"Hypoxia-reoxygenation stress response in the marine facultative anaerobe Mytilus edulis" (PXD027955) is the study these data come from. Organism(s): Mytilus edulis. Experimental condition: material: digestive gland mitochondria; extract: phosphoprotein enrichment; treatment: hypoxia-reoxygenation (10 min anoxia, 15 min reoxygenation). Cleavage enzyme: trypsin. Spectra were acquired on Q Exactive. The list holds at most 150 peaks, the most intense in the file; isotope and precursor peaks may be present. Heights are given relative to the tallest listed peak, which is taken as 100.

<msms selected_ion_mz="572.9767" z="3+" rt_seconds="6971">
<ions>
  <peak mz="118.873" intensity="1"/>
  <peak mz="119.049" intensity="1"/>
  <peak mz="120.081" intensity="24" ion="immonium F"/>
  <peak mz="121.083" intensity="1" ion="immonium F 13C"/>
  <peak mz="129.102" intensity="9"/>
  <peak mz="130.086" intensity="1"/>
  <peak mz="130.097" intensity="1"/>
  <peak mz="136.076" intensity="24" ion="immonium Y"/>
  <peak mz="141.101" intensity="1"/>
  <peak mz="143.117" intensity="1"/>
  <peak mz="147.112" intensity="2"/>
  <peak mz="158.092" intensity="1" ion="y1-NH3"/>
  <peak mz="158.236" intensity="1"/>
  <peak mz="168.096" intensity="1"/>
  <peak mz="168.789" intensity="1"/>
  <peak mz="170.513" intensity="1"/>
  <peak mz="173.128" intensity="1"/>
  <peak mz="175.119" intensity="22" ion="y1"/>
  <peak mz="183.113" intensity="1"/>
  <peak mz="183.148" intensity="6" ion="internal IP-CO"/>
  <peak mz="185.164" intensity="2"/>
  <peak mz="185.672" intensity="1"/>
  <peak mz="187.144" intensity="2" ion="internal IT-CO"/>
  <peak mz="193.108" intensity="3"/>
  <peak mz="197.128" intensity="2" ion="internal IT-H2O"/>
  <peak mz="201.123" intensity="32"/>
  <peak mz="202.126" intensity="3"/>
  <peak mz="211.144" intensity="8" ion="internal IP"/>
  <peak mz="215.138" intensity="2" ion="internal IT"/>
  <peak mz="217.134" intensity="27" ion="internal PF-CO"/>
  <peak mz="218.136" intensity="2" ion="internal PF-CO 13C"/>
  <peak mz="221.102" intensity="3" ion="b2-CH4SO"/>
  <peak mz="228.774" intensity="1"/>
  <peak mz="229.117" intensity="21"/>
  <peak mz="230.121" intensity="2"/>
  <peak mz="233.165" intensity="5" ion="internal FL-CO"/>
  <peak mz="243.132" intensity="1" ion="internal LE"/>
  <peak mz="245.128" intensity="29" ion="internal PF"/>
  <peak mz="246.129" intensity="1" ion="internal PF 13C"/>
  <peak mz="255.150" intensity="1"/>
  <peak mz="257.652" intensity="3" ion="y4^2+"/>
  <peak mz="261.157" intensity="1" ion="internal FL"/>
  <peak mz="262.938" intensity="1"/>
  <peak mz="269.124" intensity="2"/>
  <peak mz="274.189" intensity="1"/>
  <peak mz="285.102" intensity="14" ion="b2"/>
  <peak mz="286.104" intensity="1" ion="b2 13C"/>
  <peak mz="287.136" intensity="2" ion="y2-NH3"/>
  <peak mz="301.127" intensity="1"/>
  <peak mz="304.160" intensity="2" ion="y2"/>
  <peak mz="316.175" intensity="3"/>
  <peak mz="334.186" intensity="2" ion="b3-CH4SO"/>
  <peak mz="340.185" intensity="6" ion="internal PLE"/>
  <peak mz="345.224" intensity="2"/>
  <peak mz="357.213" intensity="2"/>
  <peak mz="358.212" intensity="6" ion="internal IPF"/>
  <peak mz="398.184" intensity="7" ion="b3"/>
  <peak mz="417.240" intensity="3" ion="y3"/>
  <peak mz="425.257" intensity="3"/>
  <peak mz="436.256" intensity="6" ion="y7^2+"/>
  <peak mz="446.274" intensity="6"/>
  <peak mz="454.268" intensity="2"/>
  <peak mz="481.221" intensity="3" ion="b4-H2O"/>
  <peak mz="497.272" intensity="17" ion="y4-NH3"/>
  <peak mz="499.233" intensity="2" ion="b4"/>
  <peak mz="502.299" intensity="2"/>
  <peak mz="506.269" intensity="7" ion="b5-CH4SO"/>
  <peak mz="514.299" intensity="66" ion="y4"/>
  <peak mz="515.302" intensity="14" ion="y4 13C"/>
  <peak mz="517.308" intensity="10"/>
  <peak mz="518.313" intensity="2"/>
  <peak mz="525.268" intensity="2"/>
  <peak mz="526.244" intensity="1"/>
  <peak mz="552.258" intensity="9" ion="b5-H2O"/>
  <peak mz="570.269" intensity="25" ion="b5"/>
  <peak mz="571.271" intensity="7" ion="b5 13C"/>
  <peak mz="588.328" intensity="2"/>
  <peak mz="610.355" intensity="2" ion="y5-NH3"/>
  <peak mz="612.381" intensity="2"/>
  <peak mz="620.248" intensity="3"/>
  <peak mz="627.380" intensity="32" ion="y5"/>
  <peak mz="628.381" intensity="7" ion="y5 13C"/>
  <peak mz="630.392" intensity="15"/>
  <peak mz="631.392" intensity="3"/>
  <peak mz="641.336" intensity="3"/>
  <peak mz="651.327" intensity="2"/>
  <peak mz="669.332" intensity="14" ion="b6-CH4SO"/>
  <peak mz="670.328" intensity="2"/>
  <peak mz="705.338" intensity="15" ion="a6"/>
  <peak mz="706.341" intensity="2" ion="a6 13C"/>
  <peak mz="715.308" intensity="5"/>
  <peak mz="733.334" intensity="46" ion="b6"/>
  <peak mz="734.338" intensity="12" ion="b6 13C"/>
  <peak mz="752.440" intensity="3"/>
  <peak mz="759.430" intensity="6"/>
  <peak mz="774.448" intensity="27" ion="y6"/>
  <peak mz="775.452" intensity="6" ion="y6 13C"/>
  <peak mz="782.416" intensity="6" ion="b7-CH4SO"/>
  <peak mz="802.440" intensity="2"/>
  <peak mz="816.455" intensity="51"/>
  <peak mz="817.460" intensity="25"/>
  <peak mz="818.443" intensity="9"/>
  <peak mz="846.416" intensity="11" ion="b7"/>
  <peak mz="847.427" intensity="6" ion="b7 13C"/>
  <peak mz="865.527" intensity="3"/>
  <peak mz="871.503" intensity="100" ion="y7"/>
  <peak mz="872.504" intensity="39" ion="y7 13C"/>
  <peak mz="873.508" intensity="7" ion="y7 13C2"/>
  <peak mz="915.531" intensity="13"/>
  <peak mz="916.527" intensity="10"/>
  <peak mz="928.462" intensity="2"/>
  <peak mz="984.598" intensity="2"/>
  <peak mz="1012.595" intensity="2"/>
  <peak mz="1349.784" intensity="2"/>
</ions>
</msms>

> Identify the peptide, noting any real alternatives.
HM[Oxidation]ITAYIPFLPLER
Match probability: 0.99

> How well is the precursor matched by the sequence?
From the calculated m/z, 572.9762, an error of +0.8 ppm follows.

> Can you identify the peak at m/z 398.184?
For m/z 398.184, the assignment is b3: the first 3 residues (HMI), charge 1+.